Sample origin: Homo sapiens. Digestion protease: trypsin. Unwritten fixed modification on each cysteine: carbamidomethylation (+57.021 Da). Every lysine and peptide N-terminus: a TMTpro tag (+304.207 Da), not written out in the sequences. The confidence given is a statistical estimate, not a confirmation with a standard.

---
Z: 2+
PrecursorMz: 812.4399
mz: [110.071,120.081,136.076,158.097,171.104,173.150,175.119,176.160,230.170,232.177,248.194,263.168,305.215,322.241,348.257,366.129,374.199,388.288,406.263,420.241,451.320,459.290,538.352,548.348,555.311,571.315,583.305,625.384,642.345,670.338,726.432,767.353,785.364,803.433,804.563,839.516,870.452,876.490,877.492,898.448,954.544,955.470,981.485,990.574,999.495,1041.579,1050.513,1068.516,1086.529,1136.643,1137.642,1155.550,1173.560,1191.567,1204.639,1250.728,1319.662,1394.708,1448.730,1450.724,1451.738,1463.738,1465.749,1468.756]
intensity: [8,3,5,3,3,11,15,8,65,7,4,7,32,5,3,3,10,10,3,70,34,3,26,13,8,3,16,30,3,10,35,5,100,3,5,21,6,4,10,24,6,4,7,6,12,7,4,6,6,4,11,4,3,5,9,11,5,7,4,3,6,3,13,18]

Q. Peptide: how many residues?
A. The peptide has 9 residues.

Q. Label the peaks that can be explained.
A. 785.364 -> b4; 420.241 -> b1; 726.432 -> y4; 451.320 -> y1; 305.215 -> intact tag; 625.384 -> y3; 538.352 -> y2; 898.448 -> b5; 839.516 -> y5; 583.305 -> b2; 999.495 -> b6; 670.338 -> b3; 1204.639 -> y8; 555.311 -> a2; 981.485 -> b6-H2O; 1041.579 -> y7; 870.452 -> a5; 1068.516 -> b7-H2O; 1086.529 -> b7; 954.544 -> y6; 136.076 -> Imm-Y; 767.353 -> b4-H2O; 1155.550 -> b8-H2O; 1173.560 -> b8; 366.129 -> int(YSD); 803.433 -> precursor-H2O(2+); 642.345 -> a3

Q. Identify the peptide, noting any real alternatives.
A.
* DYSDITSSK [99%]

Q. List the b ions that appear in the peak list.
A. b1, b2, b3, b4, b5, b6, b7 and b8.